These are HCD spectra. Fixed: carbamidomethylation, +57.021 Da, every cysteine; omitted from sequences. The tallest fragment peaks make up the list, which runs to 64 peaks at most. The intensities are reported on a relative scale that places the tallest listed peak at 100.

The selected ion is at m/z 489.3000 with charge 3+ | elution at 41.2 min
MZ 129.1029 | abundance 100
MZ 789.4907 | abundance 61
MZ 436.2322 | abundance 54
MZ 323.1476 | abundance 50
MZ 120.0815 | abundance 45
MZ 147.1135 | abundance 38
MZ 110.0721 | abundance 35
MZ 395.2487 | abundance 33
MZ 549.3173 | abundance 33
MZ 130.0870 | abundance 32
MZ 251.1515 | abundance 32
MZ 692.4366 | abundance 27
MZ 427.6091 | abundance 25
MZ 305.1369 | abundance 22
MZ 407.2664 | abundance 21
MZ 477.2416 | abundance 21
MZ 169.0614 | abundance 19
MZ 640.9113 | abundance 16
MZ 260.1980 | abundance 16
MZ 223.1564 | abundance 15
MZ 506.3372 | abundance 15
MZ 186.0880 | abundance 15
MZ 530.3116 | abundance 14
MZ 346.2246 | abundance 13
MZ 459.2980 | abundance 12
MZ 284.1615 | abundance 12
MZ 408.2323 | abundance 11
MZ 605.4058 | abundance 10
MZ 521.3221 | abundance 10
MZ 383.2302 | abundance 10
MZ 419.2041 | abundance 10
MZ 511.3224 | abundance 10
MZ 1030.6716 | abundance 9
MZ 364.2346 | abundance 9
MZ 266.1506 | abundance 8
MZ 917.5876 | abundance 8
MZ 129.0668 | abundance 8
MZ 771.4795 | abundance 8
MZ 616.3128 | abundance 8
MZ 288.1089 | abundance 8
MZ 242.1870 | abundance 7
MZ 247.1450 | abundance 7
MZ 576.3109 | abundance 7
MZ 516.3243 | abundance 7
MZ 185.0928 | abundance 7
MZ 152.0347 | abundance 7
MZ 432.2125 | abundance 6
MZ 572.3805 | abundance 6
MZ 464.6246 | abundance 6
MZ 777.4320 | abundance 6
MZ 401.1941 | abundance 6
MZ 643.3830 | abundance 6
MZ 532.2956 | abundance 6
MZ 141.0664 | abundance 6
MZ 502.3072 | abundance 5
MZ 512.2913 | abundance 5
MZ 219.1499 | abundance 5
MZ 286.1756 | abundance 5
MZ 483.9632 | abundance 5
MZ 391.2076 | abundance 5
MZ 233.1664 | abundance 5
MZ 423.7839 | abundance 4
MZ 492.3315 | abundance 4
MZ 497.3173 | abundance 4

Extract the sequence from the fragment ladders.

Precursor m/z = 489.3000, charge = 3+, neutral mass = 1464.878 Da.

The y ions, taken from the C-terminus, build up from water plus a proton (19.018):
y1 147.1135: +128.0957 = K
y2 260.1980: +113.0845 = L/I
y3 407.2664: +147.0684 = F
y4 506.3372: +99.0708 = V
y5 605.4058: +99.0686 = V
y6 692.4366: +87.0308 = S
y7 789.4907: +97.0541 = P
y8 917.5876: +128.0969 = K
y9 1030.6716: +113.0840 = L/I
Delta mass, final y ion to intact peptide (MH+): 435.21 = a gap of unknown composition

Series: b; read from: N-terminus; start: a proton (1.007):
b2 186.0880: +185.0807 = a mass that would fit A + N, or G + Q
b3 323.1476: +137.0596 = H
b4 436.2322: +113.0846 = L/I
b5 549.3173: +113.0851 = L/I

Combined: <gap 185.0807>HLLKPSVVFLK. These steps give only the mass of each gap. Read L as L or I.

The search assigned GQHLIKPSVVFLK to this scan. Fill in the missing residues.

The gap of 185.0807 is GQ, calculated 185.080.
Peptide mass: 1464.882 Da (calculated).

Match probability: 90%
Fragment assignments: 147.1135 y1+, 260.1980 y2+, 407.2664 y3+, 506.3372 y4+, 605.4058 y5+, 692.4366 y6+, 789.4907 y7+, 395.2487 y7++, 917.5876 y8+, 459.2980 y8++, 1030.6716 y9+, 572.3805 y10++, 640.9113 y11++, 427.6091 y11+++, 186.0880 b2+, 323.1476 b3+, 436.2322 b4+, 549.3173 b5+, 129.1029 y1-H2O+, 130.0870 y1-NH3+, 242.1870 y2-H2O+, 771.4795 y7-H2O+, 169.0614 b2-NH3+, 305.1369 b3-H2O+, 419.2041 b4-NH3+, 532.2956 b5-NH3+, 521.3221 a5+, 185.0928 internal PS, 219.1499 internal VF-CO, 223.1564 internal HL-CO, 247.1450 internal VF, 251.1515 internal HL, 266.1506 internal PSV-H2O, 284.1615 internal PSV, 286.1756 internal SVV, 364.2346 internal HLI, 383.2302 internal PSVV, 492.3315 internal HLIK, 643.3830 internal PSVVFL, 110.0721 immonium H, 120.0815 immonium F